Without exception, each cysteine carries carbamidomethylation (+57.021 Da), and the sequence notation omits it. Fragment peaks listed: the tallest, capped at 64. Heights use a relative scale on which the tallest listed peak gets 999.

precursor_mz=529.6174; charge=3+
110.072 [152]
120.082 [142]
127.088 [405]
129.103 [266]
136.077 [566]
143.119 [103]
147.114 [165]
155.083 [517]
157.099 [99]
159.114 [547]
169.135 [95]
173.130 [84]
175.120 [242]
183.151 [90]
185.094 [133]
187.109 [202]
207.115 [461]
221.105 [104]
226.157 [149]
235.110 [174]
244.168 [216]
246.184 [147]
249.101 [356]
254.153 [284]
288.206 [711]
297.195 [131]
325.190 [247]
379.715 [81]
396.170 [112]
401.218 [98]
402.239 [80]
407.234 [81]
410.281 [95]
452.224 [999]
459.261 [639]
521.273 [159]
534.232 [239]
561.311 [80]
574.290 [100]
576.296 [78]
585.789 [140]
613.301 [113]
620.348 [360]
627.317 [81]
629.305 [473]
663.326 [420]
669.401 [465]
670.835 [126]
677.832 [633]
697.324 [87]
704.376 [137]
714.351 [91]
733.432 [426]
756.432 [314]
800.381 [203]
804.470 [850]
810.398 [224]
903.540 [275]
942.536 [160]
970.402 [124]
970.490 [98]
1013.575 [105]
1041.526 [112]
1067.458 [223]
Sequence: SVSSNVASVSPIPAGSK (90%)
Modifications: none | Elemental formula: C67H115N19O25 | Monoisotopic mass: 1585.8312 Da | Matched intensity: 20% | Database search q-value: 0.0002 | From protein: Cytoplasmic dynein 1 light intermediate chain 1 (DYNC1LI1, Q9Y6G9) | Organism: Homo sapiens
Annotation:
ion	m/z
y1-H2O	129.103
y1	147.114
a2	159.114
b2	187.109
y5	459.261
b6	574.290
b7-H2O	627.317
y7	669.401
b8-H2O	714.351
y8	756.432
y10	942.536
y11	1013.575

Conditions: The material is from Homo sapiens. Sample details: strain: HEK293T; material: cells. The enzyme used for digestion was trypsin. Run on Orbitrap Fusion Lumos.